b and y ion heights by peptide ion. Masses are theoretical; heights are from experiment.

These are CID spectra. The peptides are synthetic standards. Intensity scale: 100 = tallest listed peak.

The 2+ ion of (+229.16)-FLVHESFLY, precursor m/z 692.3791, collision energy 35
pico 295.1652 intens. 3 (y2)
pico 363.7286 intens. 9 (b4^2)
pico 428.2499 intens. 25 (b5^2)
pico 471.7660 intens. 46 (b6^2)
pico 490.3227 intens. 4 (b2)
pico 529.2657 intens. 3 (y4)
pico 545.3002 intens. 100 (b7^2)
pico 589.3911 intens. 15 (b3)
pico 601.8422 intens. 81 (b8^2)
pico 726.4500 intens. 12 (b4)
pico 795.3672 intens. 4 (y6)
pico 855.4926 intens. 9 (b5)
pico 942.5247 intens. 6 (b6)
pico 1089.5930 intens. 3 (b7)

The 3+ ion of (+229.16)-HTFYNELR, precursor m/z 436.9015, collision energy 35
pico 175.1190 intens. 5 (y1)
pico 184.1182 intens. 2 (b1^2)
pico 234.6420 intens. 14 (b2^2)
pico 266.1479 intens. 2 (y4^2)
pico 288.2030 intens. 57 (y2)
pico 308.1762 intens. 39 (b3^2)
pico 347.6796 intens. 14 (y5^2)
pico 367.2291 intens. 41 (b1)
pico 389.7079 intens. 23 (b4^2)
pico 417.2456 intens. 20 (y3)
pico 421.2138 intens. 5 (y6^2)
pico 446.7294 intens. 16 (b5^2)
pico 468.2768 intens. 30 (b2)
pico 471.7376 intens. 9 (y7^2)
pico 511.2507 intens. 34 (b6^2)
pico 531.2885 intens. 66 (y4)
pico 615.3452 intens. 30 (b3)
pico 694.3519 intens. 100 (y5)
pico 778.4086 intens. 5 (b4)
pico 841.4203 intens. 5 (y6)

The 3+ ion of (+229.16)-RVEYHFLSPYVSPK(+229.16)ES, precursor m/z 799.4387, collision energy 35
pico 307.6948 intens. 1 (b3^2)
pico 345.2052 intens. 4 (y4^2)
pico 386.2713 intens. 5 (b1)
pico 389.2265 intens. 2 (b4^2)
pico 438.2554 intens. 2 (y6^2)
pico 457.7559 intens. 32 (b5^2)
pico 485.3397 intens. 3 (b2)
pico 519.7871 intens. 4 (y7^2)
pico 531.2901 intens. 42 (b6^2)
pico 568.3135 intens. 25 (y8^2)
pico 587.8322 intens. 74 (b7^2)
pico 592.3503 intens. 6 (y3)
pico 611.8295 intens. 14 (y9^2)
pico 614.3823 intens. 17 (b3)
pico 631.3481 intens. 63 (b8^2)
pico 668.3715 intens. 12 (y10^2)
pico 679.8746 intens. 10 (b9^2)
pico 689.4031 intens. 61 (y4)
pico 741.9057 intens. 33 (y11^2)
pico 761.4062 intens. 73 (b10^2)
pico 776.4351 intens. 100 (y5)
pico 777.4457 intens. 90 (b4)
pico 810.9404 intens. 17 (b11^2)
pico 854.4564 intens. 22 (b12^2)
pico 875.5035 intens. 23 (y6)
pico 891.9669 intens. 9 (y13^2)
pico 902.9828 intens. 2 (b13^2)
pico 914.5046 intens. 13 (b5)
pico 956.4882 intens. 3 (y14^2)
pico 1006.0223 intens. 1 (y15^2)
pico 1038.5669 intens. 15 (y7)
pico 1061.5730 intens. 9 (b6)
pico 1081.6118 intens. 1 (b14^2)
pico 1135.6196 intens. 64 (y8)
pico 1174.6571 intens. 11 (b7)
pico 1222.6517 intens. 26 (y9)
pico 1261.6891 intens. 13 (b8)
pico 1335.7357 intens. 9 (y10)
pico 1482.8042 intens. 1 (y11)

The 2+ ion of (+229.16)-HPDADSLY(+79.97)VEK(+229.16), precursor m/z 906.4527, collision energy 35
pico 367.2291 intens. 56 (b1)
pico 376.2757 intens. 31 (y1)
pico 426.7061 intens. 1 (b6^2)
pico 464.2819 intens. 2 (b2)
pico 505.3183 intens. 13 (y2)
pico 579.3088 intens. 76 (b3)
pico 581.7834 intens. 1 (y7^2)
pico 604.3867 intens. 10 (y3)
pico 650.3459 intens. 8 (b4)
pico 654.2972 intens. 1 (b9^2)
pico 674.8154 intens. 2 (y9^2)
pico 718.8185 intens. 6 (b10^2)
pico 723.3418 intens. 11 (y10^2)
pico 765.3729 intens. 100 (b5)
pico 847.4164 intens. 19 (y4)
pico 852.4049 intens. 16 (b6)
pico 960.5005 intens. 5 (y5)
pico 965.4890 intens. 6 (b7)
pico 1047.5325 intens. 99 (y6)
pico 1162.5594 intens. 10 (y7)
pico 1208.5187 intens. 4 (b8)
pico 1233.5966 intens. 72 (y8)
pico 1307.5870 intens. 5 (b9)
pico 1348.6235 intens. 13 (y9)
pico 1436.6296 intens. 13 (b10)
pico 1445.6763 intens. 89 (y10)

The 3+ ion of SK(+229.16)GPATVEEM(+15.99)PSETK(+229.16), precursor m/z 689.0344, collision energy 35
pico 376.2757 intens. 16 (y1)
pico 386.2318 intens. 5 (b6^2)
pico 395.7290 intens. 24 (y5^2)
pico 435.7660 intens. 5 (b7^2)
pico 445.2972 intens. 3 (b2)
pico 469.2467 intens. 10 (y6^2)
pico 477.3234 intens. 19 (y2)
pico 500.2873 intens. 9 (b8^2)
pico 502.3187 intens. 1 (b3)
pico 533.7680 intens. 6 (y7^2)
pico 564.8085 intens. 10 (b9^2)
pico 598.2893 intens. 15 (y8^2)
pico 599.3714 intens. 4 (b4)
pico 606.3660 intens. 13 (y3)
pico 638.3262 intens. 100 (b10^2)
pico 647.8235 intens. 3 (y9^2)
pico 670.4086 intens. 7 (b5)
pico 693.3980 intens. 3 (y4)
pico 698.3474 intens. 1 (y10^2)
pico 730.3687 intens. 4 (b12^2)
pico 733.8659 intens. 3 (y11^2)
pico 771.4562 intens. 2 (b6)
pico 782.3923 intens. 1 (y12^2)
pico 790.4508 intens. 78 (y5)
pico 794.8900 intens. 16 (b13^2)
pico 810.9031 intens. 2 (y13^2)
pico 845.4138 intens. 15 (b14^2)
pico 870.5247 intens. 7 (b7)
pico 937.4862 intens. 8 (y6)
pico 999.5672 intens. 6 (b8)
pico 1066.5288 intens. 6 (y7)
pico 1128.6099 intens. 4 (b9)
pico 1195.5714 intens. 3 (y8)
pico 1275.6453 intens. 8 (b10)

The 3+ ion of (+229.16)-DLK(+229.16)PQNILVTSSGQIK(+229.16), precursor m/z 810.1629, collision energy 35
pico 345.1971 intens. 32 (b1)
pico 376.2757 intens. 60 (y1)
pico 408.2732 intens. 5 (b3^2)
pico 456.7996 intens. 15 (b4^2)
pico 458.2812 intens. 10 (b2)
pico 475.2794 intens. 10 (y7^2)
pico 489.3598 intens. 27 (y2)
pico 520.8289 intens. 8 (b5^2)
pico 524.8137 intens. 2 (y8^2)
pico 577.8503 intens. 40 (b6^2)
pico 581.3557 intens. 5 (y9^2)
pico 617.4184 intens. 12 (y3)
pico 634.3923 intens. 67 (b7^2)
pico 637.8977 intens. 2 (y10^2)
pico 674.4398 intens. 38 (y4)
pico 690.9344 intens. 75 (b8^2)
pico 740.4686 intens. 75 (b9^2)
pico 758.9484 intens. 18 (y12^2)
pico 761.4719 intens. 27 (y5)
pico 790.9924 intens. 100 (b10^2)
pico 815.5391 intens. 8 (b3)
pico 834.5084 intens. 12 (b11^2)
pico 848.5039 intens. 32 (y6)
pico 878.0245 intens. 18 (b12^2)
pico 906.5352 intens. 15 (b13^2)
pico 912.5919 intens. 2 (b4)
pico 949.5516 intens. 50 (y7)
pico 970.5645 intens. 32 (b14^2)
pico 986.1038 intens. 2 (y14^2)
pico 1027.1066 intens. 27 (b15^2)
pico 1040.6505 intens. 5 (b5)
pico 1042.6458 intens. 8 (y15^2)
pico 1048.6200 intens. 35 (y8)
pico 1154.6934 intens. 5 (b6)
pico 1161.7041 intens. 22 (y9)
pico 1274.7881 intens. 38 (y10)
pico 1388.8311 intens. 8 (y11)
pico 1479.9299 intens. 2 (b9)

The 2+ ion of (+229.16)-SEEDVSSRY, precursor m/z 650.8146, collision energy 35
pico 317.2022 intens. 3 (b1)
pico 425.2143 intens. 2 (y3)
pico 446.2448 intens. 9 (b2)
pico 512.2463 intens. 5 (y4)
pico 560.2776 intens. 33 (b8^2)
pico 575.2874 intens. 10 (b3)
pico 611.3148 intens. 85 (y5)
pico 690.3144 intens. 100 (b4)
pico 726.3417 intens. 9 (y6)
pico 789.3828 intens. 15 (b5)
pico 855.3843 intens. 8 (y7)
pico 876.4148 intens. 9 (b6)
pico 963.4468 intens. 4 (b7)
pico 984.4269 intens. 4 (y8)

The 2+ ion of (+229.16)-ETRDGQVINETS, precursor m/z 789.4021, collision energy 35
pico 359.2128 intens. 6 (b1)
pico 450.1831 intens. 3 (y4)
pico 458.7379 intens. 5 (b6^2)
pico 460.2605 intens. 3 (b2)
pico 508.2721 intens. 16 (b7^2)
pico 559.7755 intens. 2 (y10^2)
pico 563.2672 intens. 2 (y5)
pico 564.8141 intens. 18 (b8^2)
pico 616.3616 intens. 3 (b3)
pico 621.8356 intens. 38 (b9^2)
pico 662.3356 intens. 1 (y6)
pico 686.3569 intens. 100 (b10^2)
pico 731.3885 intens. 37 (b4)
pico 736.8807 intens. 60 (b11^2)
pico 847.4156 intens. 4 (y8)
pico 916.4686 intens. 7 (b6)
pico 1015.5370 intens. 9 (b7)
pico 1118.5437 intens. 2 (y10)
pico 1128.6211 intens. 15 (b8)
pico 1219.5913 intens. 6 (y11)
pico 1242.6639 intens. 3 (b9)
pico 1371.7065 intens. 2 (b10)

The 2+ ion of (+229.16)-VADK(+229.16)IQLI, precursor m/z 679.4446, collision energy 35
pico 329.2386 intens. 8 (b1)
pico 400.2757 intens. 4 (b2)
pico 436.7839 intens. 13 (b4^2)
pico 479.8104 intens. 9 (y6^2)
pico 493.3260 intens. 21 (b5^2)
pico 515.3027 intens. 43 (b3)
pico 557.3552 intens. 100 (b6^2)
pico 613.8973 intens. 50 (b7^2)
pico 843.5865 intens. 35 (y5)
pico 872.5605 intens. 3 (b4)
pico 958.6135 intens. 7 (y6)
pico 985.6447 intens. 4 (b5)
pico 1029.6505 intens. 15 (y7)

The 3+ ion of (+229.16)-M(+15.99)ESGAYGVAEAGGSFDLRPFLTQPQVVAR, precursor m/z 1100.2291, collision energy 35
pico 762.9541 intens. 100 (y13^2)
pico 1030.0579 intens. 24 (y19^2)
pico 1130.0977 intens. 6 (y21^2)
pico 1208.1426 intens. 12 (y23^2)
pico 1255.7157 intens. 18 (y11)
pico 1289.6743 intens. 6 (y24^2)
pico 1353.7035 intens. 6 (y26^2)
pico 1397.2196 intens. 18 (y27^2)
pico 1461.7408 intens. 12 (y28^2)
pico 1774.7792 intens. 18 (b16)

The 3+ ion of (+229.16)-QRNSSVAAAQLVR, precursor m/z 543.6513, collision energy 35
pico 175.1190 intens. 11 (y1)
pico 257.6686 intens. 5 (b2^2)
pico 274.1874 intens. 1 (y2)
pico 314.6901 intens. 12 (b3^2)
pico 358.2288 intens. 7 (b1)
pico 387.2714 intens. 23 (y3)
pico 401.7221 intens. 29 (b5^2)
pico 414.2585 intens. 1 (y8^2)
pico 451.2563 intens. 21 (b6^2)
pico 457.7745 intens. 8 (y9^2)
pico 486.7748 intens. 44 (b7^2)
pico 501.2906 intens. 10 (y10^2)
pico 514.3299 intens. 10 (b2)
pico 515.3300 intens. 26 (y4)
pico 522.2934 intens. 47 (b8^2)
pico 557.8120 intens. 7 (b9^2)
pico 558.3120 intens. 8 (y11^2)
pico 586.3671 intens. 21 (y5)
pico 621.8412 intens. 100 (b10^2)
pico 657.4042 intens. 29 (y6)
pico 678.3833 intens. 55 (b11^2)
pico 727.9175 intens. 23 (b12^2)
pico 728.4413 intens. 71 (y7)
pico 802.4369 intens. 1 (b5)
pico 827.5098 intens. 12 (y8)
pico 901.5053 intens. 1 (b6)
pico 914.5418 intens. 4 (y9)
pico 1115.6167 intens. 7 (y11)

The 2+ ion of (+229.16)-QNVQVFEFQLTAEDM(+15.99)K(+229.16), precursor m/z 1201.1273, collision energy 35
pico 358.2288 intens. 20 (b1)
pico 376.2757 intens. 40 (y1)
pico 472.2717 intens. 31 (b2)
pico 523.3112 intens. 25 (y2)
pico 571.3401 intens. 51 (b3)
pico 638.3381 intens. 15 (y3)
pico 699.3987 intens. 100 (b4)
pico 767.3807 intens. 11 (y4)
pico 798.4671 intens. 62 (b5)
pico 802.3974 intens. 15 (y11^2)
pico 838.4178 intens. 18 (y5)
pico 915.9609 intens. 7 (y13^2)
pico 939.4655 intens. 56 (y6)
pico 945.5355 intens. 71 (b6)
pico 965.4951 intens. 27 (y14^2)
pico 1022.5165 intens. 11 (y15^2)
pico 1052.5496 intens. 42 (y7)
pico 1074.5781 intens. 87 (b7)
pico 1180.6082 intens. 51 (y8)
pico 1221.6465 intens. 55 (b8)
pico 1327.6765 intens. 78 (y9)
pico 1349.7051 intens. 29 (b9)
pico 1456.7191 intens. 42 (y10)
pico 1462.7892 intens. 82 (b10)
pico 1563.8369 intens. 35 (b11)
pico 1603.7875 intens. 51 (y11)
pico 1634.8740 intens. 11 (b12)
pico 1702.8560 intens. 35 (y12)
pico 1763.9166 intens. 44 (b13)
pico 1830.9146 intens. 22 (y13)
pico 1878.9435 intens. 80 (b14)
pico 1929.9829 intens. 15 (y14)